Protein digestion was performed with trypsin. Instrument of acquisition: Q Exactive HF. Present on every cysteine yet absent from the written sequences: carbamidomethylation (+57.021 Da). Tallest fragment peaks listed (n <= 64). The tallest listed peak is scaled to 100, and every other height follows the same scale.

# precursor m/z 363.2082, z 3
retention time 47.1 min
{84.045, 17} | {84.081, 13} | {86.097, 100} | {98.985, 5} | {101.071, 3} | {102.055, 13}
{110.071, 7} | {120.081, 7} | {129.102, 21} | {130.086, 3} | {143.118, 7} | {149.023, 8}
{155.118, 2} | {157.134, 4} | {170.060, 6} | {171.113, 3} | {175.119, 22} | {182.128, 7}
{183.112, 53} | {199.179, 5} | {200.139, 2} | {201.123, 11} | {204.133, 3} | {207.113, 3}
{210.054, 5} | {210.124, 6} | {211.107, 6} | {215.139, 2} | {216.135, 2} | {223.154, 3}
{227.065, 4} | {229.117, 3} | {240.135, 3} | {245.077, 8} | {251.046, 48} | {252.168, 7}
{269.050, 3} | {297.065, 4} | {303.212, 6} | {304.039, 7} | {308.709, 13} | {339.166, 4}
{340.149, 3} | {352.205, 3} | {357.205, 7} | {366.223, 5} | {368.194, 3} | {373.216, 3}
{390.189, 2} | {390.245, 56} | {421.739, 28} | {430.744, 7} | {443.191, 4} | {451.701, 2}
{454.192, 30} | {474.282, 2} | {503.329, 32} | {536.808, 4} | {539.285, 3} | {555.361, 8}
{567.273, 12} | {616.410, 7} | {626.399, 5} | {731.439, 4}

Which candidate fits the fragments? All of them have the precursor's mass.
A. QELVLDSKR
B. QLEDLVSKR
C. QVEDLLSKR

QVEDLLSKR, candidate C. b and y ions that find a matching peak: 3 for A, 3 for B and 10 for C.

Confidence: secure
Identified fragments: y1 = 175.119; y2 = 303.212; y3 = 390.245; y4 = 503.329; y4 2+ = 252.168; y5 = 616.410; y5 2+ = 308.709; y6 = 731.439; y6 2+ = 366.223; y7 2+ = 430.744; y3-NH3 = 373.216; y7-H2O 2+ = 421.739; b2-H2O = 210.124; b2-NH3 = 211.107; b3-H2O = 339.166; b3-NH3 = 340.149; b4-H2O = 454.192; b5-H2O = 567.273; a1 = 101.071; a2 = 200.139; precursor-H2O 3+ = 357.205; internal-LS-H2O = 183.112; internal-LS = 201.123; internal-SK = 216.135; internal-ED-H2O = 227.065; internal-VE = 229.117; internal-ED = 245.077; imm(E-H2O) = 84.045; imm(K-NH3) = 84.081; imm(L/I) = 86.097; imm(E) = 102.055